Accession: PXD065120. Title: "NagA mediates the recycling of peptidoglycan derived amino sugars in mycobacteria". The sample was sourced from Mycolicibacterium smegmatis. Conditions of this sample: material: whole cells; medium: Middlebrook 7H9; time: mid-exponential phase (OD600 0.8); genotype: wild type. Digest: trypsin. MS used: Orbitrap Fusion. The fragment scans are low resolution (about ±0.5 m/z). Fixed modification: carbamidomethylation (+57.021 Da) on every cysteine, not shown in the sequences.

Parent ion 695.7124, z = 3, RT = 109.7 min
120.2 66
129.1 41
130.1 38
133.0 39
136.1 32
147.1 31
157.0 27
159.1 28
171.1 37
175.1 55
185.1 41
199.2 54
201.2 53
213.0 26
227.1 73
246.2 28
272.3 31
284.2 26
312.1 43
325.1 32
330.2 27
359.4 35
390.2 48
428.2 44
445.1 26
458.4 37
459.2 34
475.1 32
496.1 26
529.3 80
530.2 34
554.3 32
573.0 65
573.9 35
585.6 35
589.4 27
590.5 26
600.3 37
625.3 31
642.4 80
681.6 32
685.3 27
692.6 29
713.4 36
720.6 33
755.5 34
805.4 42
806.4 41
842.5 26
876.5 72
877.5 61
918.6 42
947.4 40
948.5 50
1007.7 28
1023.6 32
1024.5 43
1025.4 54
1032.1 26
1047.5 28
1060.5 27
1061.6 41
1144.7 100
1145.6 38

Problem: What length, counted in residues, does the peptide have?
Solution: It contains 19 residues.

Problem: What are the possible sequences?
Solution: {"QEAELAAEVPEYLLAVLAR": 0.99}

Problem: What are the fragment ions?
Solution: 136.1 imm Y | 157.0 y_1-H2O | 175.1 y_1 | 246.2 y_2 | 359.4 y_3 | 458.4 y_4 | 529.3 y_5 | 530.2 y_5 isotope | 573.0 y_10++ | 642.4 y_6 | 685.3 a_7 | 755.5 y_7 | 842.5 b_8 | 918.6 y_8 | 1047.5 y_9 | 1144.7 y_10 | 1145.6 y_10 isotope

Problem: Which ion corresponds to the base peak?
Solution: Assignment for m/z 1144.7: y_10, i.e. the last 10 residues (PEYLLAVLAR), charge 1+.